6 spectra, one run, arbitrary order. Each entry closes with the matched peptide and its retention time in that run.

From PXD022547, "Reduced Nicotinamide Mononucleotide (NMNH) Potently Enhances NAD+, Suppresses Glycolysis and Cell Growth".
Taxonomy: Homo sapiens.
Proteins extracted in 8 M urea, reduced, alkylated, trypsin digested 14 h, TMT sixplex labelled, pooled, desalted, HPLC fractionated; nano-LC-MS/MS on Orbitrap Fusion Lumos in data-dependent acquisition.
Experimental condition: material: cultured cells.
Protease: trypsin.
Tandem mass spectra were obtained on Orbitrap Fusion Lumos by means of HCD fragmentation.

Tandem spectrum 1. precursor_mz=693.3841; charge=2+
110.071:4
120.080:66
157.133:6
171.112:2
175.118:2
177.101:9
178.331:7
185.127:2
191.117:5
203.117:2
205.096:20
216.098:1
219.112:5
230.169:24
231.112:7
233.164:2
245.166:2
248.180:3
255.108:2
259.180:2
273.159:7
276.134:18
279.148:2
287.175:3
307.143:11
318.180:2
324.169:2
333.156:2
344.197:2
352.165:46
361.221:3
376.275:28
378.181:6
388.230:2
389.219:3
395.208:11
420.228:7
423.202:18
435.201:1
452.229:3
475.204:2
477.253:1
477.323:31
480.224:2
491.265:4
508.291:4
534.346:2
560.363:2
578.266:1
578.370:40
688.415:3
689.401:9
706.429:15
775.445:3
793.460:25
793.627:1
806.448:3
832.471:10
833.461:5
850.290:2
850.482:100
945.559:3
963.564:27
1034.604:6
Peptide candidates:
- FGFAIGSQTTK[TMT6plex]	99%
Matched peaks:
110.071:4 "n/a"
120.080:66 "imm(F)"
157.133:6 "internal-AI-CO"
171.112:2 "internal-IG"
175.118:2 "n/a"
177.101:9 "a2"
178.331:7 "n/a"
185.127:2 "internal-AI"
191.117:5 "internal-FA-CO"
203.117:2 "n/a"
205.096:20 "b2"
216.098:1 "internal-SQ"
219.112:5 "internal-FA"
230.169:24 "intact tag"
231.112:7 "n/a"
233.164:2 "n/a"
245.166:2 "n/a"
248.180:3 "n/a"
255.108:2 "n/a"
259.180:2 "n/a"
273.159:7 "n/a"
276.134:18 "internal-GFA"
279.148:2 "n/a"
287.175:3 "n/a"
307.143:11 "n/a"
318.180:2 "n/a"
324.169:2 "a3"
333.156:2 "n/a"
344.197:2 "n/a"
352.165:46 "b3"
361.221:3 "n/a"
376.275:28 "y1"
378.181:6 "n/a"
388.230:2 "y5-H2O++"
389.219:3 "internal-GFAI"
395.208:11 "a4"
420.228:7 "n/a"
423.202:18 "b4"
435.201:1 "n/a"
452.229:3 "n/a"
475.204:2 "n/a"
477.253:1 "n/a"
477.323:31 "y2"
480.224:2 "n/a"
491.265:4 "n/a"
508.291:4 "n/a"
534.346:2 "n/a"
560.363:2 "y3-H2O"
578.266:1 "n/a"
578.370:40 "y3"
688.415:3 "y4-H2O"
689.401:9 "y4-NH3"
706.429:15 "y4"
775.445:3 "y5-H2O"
793.460:25 "y5"
793.627:1 "n/a"
806.448:3 "n/a"
832.471:10 "y6-H2O"
833.461:5 "y6-NH3"
850.290:2 "n/a"
850.482:100 "y6"
945.559:3 "y7-H2O"
963.564:27 "y7"
1034.604:6 "y8"
Eluted at 50.2 min

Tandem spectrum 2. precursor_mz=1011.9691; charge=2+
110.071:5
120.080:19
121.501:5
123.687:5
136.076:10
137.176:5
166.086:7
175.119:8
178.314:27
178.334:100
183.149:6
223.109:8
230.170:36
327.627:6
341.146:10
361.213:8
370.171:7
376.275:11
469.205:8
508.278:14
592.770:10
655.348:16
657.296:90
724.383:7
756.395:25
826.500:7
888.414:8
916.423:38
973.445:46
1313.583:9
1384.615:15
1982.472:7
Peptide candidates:
- [TMT6plex]-MFFTC[Carbamidomethyl]GPNEAMVVSGF	99%
Matched peaks:
110.071:5 "n/a"
120.080:19 "imm(F)"
121.501:5 "n/a"
123.687:5 "n/a"
136.076:10 "n/a"
137.176:5 "n/a"
166.086:7 "y1"
175.119:8 "n/a"
178.314:27 "n/a"
178.334:100 "n/a"
183.149:6 "n/a"
223.109:8 "y2"
230.170:36 "intact tag"
327.627:6 "n/a"
341.146:10 "internal-PNE"
361.213:8 "b1"
370.171:7 "n/a"
376.275:11 "n/a"
469.205:8 "n/a"
508.278:14 "b2"
592.770:10 "n/a"
655.348:16 "b3"
657.296:90 "n/a"
724.383:7 "n/a"
756.395:25 "b4"
826.500:7 "n/a"
888.414:8 "n/a"
916.423:38 "b5"
973.445:46 "b6"
1313.583:9 "b9"
1384.615:15 "b10"
1982.472:7 "n/a"
Eluted at 105.8 min

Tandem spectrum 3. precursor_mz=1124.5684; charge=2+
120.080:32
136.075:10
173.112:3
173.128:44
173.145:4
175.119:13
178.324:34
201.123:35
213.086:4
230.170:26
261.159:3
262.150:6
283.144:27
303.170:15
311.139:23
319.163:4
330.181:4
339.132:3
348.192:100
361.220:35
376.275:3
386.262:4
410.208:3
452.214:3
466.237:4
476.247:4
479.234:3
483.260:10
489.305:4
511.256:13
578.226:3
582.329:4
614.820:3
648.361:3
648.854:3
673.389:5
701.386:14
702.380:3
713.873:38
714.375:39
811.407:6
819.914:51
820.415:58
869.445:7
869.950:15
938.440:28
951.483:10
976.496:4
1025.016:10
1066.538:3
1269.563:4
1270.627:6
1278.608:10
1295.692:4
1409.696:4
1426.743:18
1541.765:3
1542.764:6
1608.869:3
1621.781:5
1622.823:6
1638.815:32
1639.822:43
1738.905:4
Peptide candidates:
- SIFYVPDMK[TMT6plex]PSMFDVSR	99%
Matched peaks:
120.080:32 "imm(F)"
136.075:10 "imm(Y)"
173.112:3 "n/a"
173.128:44 "a2"
173.145:4 "n/a"
175.119:13 "y1"
178.324:34 "n/a"
201.123:35 "b2"
213.086:4 "internal-PD"
230.170:26 "intact tag"
261.159:3 "internal-IF"
262.150:6 "y2"
283.144:27 "internal-FY-CO"
303.170:15 "n/a"
311.139:23 "internal-FY"
319.163:4 "n/a"
330.181:4 "b3-H2O"
339.132:3 "n/a"
348.192:100 "b3"
361.220:35 "y3"
376.275:3 "n/a"
386.262:4 "n/a"
410.208:3 "internal-FYV"
452.214:3 "n/a"
466.237:4 "n/a"
476.247:4 "y4"
479.234:3 "n/a"
483.260:10 "a4"
489.305:4 "internal-MK[TMT6plex]"
511.256:13 "b4"
578.226:3 "internal-PSMFD"
582.329:4 "n/a"
614.820:3 "n/a"
648.361:3 "y9++"
648.854:3 "n/a"
673.389:5 "internal-MK[TMT6plex]PS"
701.386:14 "internal-PDMK[TMT6plex]"
702.380:3 "n/a"
713.873:38 "y10++"
714.375:39 "y10++ iso1"
811.407:6 "y12-NH3++"
819.914:51 "y12++"
820.415:58 "y12++ iso1"
869.445:7 "y13++"
869.950:15 "y13++ iso1"
938.440:28 "y8"
951.483:10 "n/a"
976.496:4 "n/a"
1025.016:10 "n/a"
1066.538:3 "n/a"
1269.563:4 "n/a"
1270.627:6 "n/a"
1278.608:10 "n/a"
1295.692:4 "y9"
1409.696:4 "y10-NH3"
1426.743:18 "y10"
1541.765:3 "y11"
1542.764:6 "y11 iso1"
1608.869:3 "n/a"
1621.781:5 "y12-NH3"
1622.823:6 "n/a"
1638.815:32 "y12"
1639.822:43 "y12 iso1"
1738.905:4 "n/a"
Eluted at 80.2 min

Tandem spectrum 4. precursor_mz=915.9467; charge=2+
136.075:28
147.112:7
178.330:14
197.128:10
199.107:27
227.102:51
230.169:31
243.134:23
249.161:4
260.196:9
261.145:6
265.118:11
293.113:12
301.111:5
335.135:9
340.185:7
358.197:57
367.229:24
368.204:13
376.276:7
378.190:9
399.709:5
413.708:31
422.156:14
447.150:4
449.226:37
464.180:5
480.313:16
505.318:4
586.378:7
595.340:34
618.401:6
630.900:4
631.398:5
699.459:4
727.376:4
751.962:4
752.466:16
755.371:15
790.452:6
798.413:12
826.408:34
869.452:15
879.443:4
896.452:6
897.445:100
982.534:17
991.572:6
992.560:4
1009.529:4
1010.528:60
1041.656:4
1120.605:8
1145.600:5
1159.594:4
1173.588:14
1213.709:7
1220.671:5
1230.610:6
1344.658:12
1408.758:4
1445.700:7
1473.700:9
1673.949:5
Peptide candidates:
- [TMT6plex]-HIDC[Carbamidomethyl]AAIYGNEPEI	99%
Matched peaks:
136.075:28 "imm(Y)"
147.112:7 "n/a"
178.330:14 "n/a"
197.128:10 "n/a"
199.107:27 "internal-EP-CO"
227.102:51 "internal-EP"
230.169:31 "intact tag"
243.134:23 "y2-H2O"
249.161:4 "n/a"
260.196:9 "n/a"
261.145:6 "y2"
265.118:11 "n/a"
293.113:12 "n/a"
301.111:5 "n/a"
335.135:9 "internal-YGN"
340.185:7 "y3-H2O"
358.197:57 "y3"
367.229:24 "b1"
368.204:13 "n/a"
376.276:7 "n/a"
378.190:9 "n/a"
399.709:5 "n/a"
413.708:31 "n/a"
422.156:14 "n/a"
447.150:4 "n/a"
449.226:37 "n/a"
464.180:5 "internal-YGNE"
480.313:16 "b2"
505.318:4 "n/a"
586.378:7 "n/a"
595.340:34 "b3"
618.401:6 "n/a"
630.900:4 "n/a"
631.398:5 "n/a"
699.459:4 "n/a"
727.376:4 "a4"
751.962:4 "n/a"
752.466:16 "n/a"
755.371:15 "b4"
790.452:6 "n/a"
798.413:12 "a5"
826.408:34 "b5"
869.452:15 "a6"
879.443:4 "b6-H2O"
896.452:6 "n/a"
897.445:100 "b6"
982.534:17 "a7"
991.572:6 "n/a"
992.560:4 "n/a"
1009.529:4 "n/a"
1010.528:60 "b7"
1041.656:4 "n/a"
1120.605:8 "n/a"
1145.600:5 "a8"
1159.594:4 "n/a"
1173.588:14 "b8"
1213.709:7 "n/a"
1220.671:5 "n/a"
1230.610:6 "b9"
1344.658:12 "b10"
1408.758:4 "n/a"
1445.700:7 "a11"
1473.700:9 "b11"
1673.949:5 "n/a"
Eluted at 59.9 min

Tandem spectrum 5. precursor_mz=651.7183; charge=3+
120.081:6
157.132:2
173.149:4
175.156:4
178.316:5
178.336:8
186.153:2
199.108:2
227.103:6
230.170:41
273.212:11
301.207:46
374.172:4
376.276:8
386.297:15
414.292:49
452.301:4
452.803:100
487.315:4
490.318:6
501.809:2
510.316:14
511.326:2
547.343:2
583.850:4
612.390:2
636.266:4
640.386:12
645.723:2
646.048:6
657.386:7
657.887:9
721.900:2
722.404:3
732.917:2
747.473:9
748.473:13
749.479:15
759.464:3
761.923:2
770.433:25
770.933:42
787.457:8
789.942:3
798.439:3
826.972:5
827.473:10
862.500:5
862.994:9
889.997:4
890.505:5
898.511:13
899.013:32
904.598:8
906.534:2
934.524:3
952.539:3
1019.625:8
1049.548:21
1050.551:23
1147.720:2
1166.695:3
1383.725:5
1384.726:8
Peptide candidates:
- [TMT6plex]-ALPEFFN[Deamidated]GK[TMT6plex]NK[TMT6plex]	99%
Matched peaks:
120.081:6 "imm(F)"
157.132:2 "n/a"
173.149:4 "n/a"
175.156:4 "n/a"
178.316:5 "n/a"
178.336:8 "n/a"
186.153:2 "n/a"
199.108:2 "internal-PE-CO"
227.103:6 "internal-PE"
230.170:41 "intact tag"
273.212:11 "a1"
301.207:46 "b1"
374.172:4 "internal-PEF"
376.276:8 "y1"
386.297:15 "a2"
414.292:49 "b2"
452.301:4 "n/a"
452.803:100 "y4++"
487.315:4 "n/a"
490.318:6 "y2"
501.809:2 "n/a"
510.316:14 "y5++"
511.326:2 "n/a"
547.343:2 "n/a"
583.850:4 "y6++"
612.390:2 "a4"
636.266:4 "internal-PEFFN[Deamidated]"
640.386:12 "b4"
645.723:2 "n/a"
646.048:6 "parent-NH3+++"
657.386:7 "y7++"
657.887:9 "y7++ iso1"
721.900:2 "y8++"
722.404:3 "y8++ iso1"
732.917:2 "n/a"
747.473:9 "n/a"
748.473:13 "n/a"
749.479:15 "n/a"
759.464:3 "a5"
761.923:2 "y9-NH3++"
770.433:25 "y9++"
770.933:42 "y9++ iso1"
787.457:8 "b5"
789.942:3 "n/a"
798.439:3 "n/a"
826.972:5 "y10++"
827.473:10 "n/a"
862.500:5 "n/a"
862.994:9 "n/a"
889.997:4 "n/a"
890.505:5 "n/a"
898.511:13 "n/a"
899.013:32 "n/a"
904.598:8 "y4"
906.534:2 "a6"
934.524:3 "b6"
952.539:3 "n/a"
1019.625:8 "y5"
1049.548:21 "b7"
1050.551:23 "b7 iso1"
1147.720:2 "n/a"
1166.695:3 "y6"
1383.725:5 "n/a"
1384.726:8 "n/a"
Eluted at 61.6 min

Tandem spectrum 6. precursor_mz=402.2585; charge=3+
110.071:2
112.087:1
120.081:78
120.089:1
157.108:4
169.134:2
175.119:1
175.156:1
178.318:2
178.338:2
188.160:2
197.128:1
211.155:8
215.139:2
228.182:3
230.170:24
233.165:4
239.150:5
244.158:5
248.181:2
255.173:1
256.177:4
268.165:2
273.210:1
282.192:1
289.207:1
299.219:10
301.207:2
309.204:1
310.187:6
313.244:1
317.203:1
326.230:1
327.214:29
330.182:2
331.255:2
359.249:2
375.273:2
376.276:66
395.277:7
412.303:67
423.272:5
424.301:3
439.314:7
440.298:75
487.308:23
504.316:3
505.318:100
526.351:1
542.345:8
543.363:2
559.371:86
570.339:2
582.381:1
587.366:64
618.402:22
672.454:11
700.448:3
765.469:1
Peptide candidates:
- RVAIFIEK[TMT6plex]	99%
Matched peaks:
110.071:2 "n/a"
112.087:1 "imm(R-NH3)"
120.081:78 "b2-NH3++"
120.089:1 "n/a"
157.108:4 "n/a"
169.134:2 "n/a"
175.119:1 "n/a"
175.156:1 "n/a"
178.318:2 "n/a"
178.338:2 "n/a"
188.160:2 "n/a"
197.128:1 "n/a"
211.155:8 "n/a"
215.139:2 "n/a"
228.182:3 "a2"
230.170:24 "intact tag"
233.165:4 "n/a"
239.150:5 "b2-NH3"
244.158:5 "y2-H2O++"
248.181:2 "n/a"
255.173:1 "n/a"
256.177:4 "b2"
268.165:2 "n/a"
273.210:1 "n/a"
282.192:1 "n/a"
289.207:1 "n/a"
299.219:10 "a3"
301.207:2 "n/a"
309.204:1 "b3-H2O"
310.187:6 "b3-NH3"
313.244:1 "n/a"
317.203:1 "y6+++"
326.230:1 "n/a"
327.214:29 "b3"
330.182:2 "n/a"
331.255:2 "n/a"
359.249:2 "y1-NH3"
375.273:2 "n/a"
376.276:66 "y1"
395.277:7 "n/a"
412.303:67 "a4"
423.272:5 "b4-NH3"
424.301:3 "n/a"
439.314:7 "n/a"
440.298:75 "b4"
487.308:23 "y2-H2O"
504.316:3 "n/a"
505.318:100 "y2"
526.351:1 "n/a"
542.345:8 "n/a"
543.363:2 "n/a"
559.371:86 "a5"
570.339:2 "b5-NH3"
582.381:1 "n/a"
587.366:64 "b5"
618.402:22 "y3"
672.454:11 "a6"
700.448:3 "b6"
765.469:1 "y4"
Eluted at 39.3 min